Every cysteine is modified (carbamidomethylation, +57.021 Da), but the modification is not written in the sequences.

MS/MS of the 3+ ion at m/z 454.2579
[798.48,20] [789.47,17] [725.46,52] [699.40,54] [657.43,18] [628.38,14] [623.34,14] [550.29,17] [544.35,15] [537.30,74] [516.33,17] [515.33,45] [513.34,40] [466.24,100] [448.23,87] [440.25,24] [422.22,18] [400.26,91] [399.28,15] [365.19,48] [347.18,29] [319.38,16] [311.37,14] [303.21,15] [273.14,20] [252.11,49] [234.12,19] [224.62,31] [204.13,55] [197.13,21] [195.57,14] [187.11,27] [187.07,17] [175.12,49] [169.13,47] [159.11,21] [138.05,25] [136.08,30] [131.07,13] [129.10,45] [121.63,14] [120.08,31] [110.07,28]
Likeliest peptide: HNITPVADLPVGK - 0.99
Modified residues: none | Formula: C61H101N17O18 | Mass error: +0.6 ppm | Backbone bonds with an ion: 10 of 12 | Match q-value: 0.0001
Assignments:
- 466.24: b4
- 400.26: y4
- 448.23: b4-18
- 204.13: y2
- 699.40: y7
- 252.11: b2
- 365.19: b3
- 169.13: internal PV-28
- 129.10: y1-18
- 513.34: y5
- 224.62: b4-18^2+
- 347.18: b3-18
- 110.07: imm(H)
- 187.11: y2-17
- 197.13: internal PV
- 273.14: b5-18^2+
- 798.48: y8
- 303.21: y3
- 628.38: y6
Likely interfering peptide: KPVDPPPIVQIR, charge 3, m/z 453.61; its peaks: y1 175.12, b4 440.25, y4 515.33, b5 537.30, y6 725.46

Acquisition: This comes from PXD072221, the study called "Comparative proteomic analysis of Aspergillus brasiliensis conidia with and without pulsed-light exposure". The specimen is from Aspergillus brasiliensis CBS 101740. Conditions of this sample: strain: CBS 101740; material: conidia; treatment: untreated control; dose: 0 J/cm2. For digestion, trypsin was used. Spectra were acquired on Q Exactive HF.